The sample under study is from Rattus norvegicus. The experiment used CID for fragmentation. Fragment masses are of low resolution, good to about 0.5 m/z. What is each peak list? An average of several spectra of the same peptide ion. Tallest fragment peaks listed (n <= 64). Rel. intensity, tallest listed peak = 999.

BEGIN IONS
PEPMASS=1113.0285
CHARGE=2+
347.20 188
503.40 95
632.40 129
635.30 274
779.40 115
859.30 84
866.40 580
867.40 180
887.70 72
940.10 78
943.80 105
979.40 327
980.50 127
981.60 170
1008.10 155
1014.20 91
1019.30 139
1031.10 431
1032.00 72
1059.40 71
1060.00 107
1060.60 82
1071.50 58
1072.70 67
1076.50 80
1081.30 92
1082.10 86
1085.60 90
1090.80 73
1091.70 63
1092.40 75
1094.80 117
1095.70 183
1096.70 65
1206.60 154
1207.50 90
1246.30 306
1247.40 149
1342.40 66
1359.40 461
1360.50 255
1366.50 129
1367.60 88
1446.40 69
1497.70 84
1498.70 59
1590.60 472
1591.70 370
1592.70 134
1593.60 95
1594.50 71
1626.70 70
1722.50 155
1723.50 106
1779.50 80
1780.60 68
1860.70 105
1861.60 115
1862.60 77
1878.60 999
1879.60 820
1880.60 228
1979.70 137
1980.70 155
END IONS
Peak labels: 347.20 -> y(3); 503.40 -> y(5); 632.40 -> y(6); 779.40 -> y(7); 866.40 -> y(8); 979.40 -> y(9); 1092.40 -> y(10); 1206.60 -> y(11); 1366.50 -> y(12); 1497.70 -> y(13); 1626.70 -> y(14); 859.30 -> b(8); 1019.30 -> b(9); 1246.30 -> b(11); 1359.40 -> b(12); 1446.40 -> b(13); 1722.50 -> b(15); 1779.50 -> b(16); 1878.60 -> b(17); 1979.70 -> b(18); 1342.40 -> b(12)-NH3; 1860.70 -> b(17)-H2O; 867.40 -> y(8) isotope; 980.50 -> y(9) isotope; 1207.50 -> y(11) isotope; 1247.40 -> b(11) isotope; 1360.50 -> b(12) isotope; 1367.60 -> y(12) isotope; 1498.70 -> y(13) isotope; 1723.50 -> b(15) isotope; 1780.60 -> b(16) isotope; 1861.60 -> b(17)-H2O isotope; 1879.60 -> b(17) isotope; 1980.70 -> b(18) isotope
Sequence: AVAEVEEMC[Carbamidomethyl]NILSM[Oxidation]EGVTVK - 0.99
Modifications: carbamidomethylation on C9 and oxidation on M14
Cleavages seen: 13 of 19
Protein: Glycine amidinotransferase, mitochondrial (Gatm, P50442)
Residues: 123-142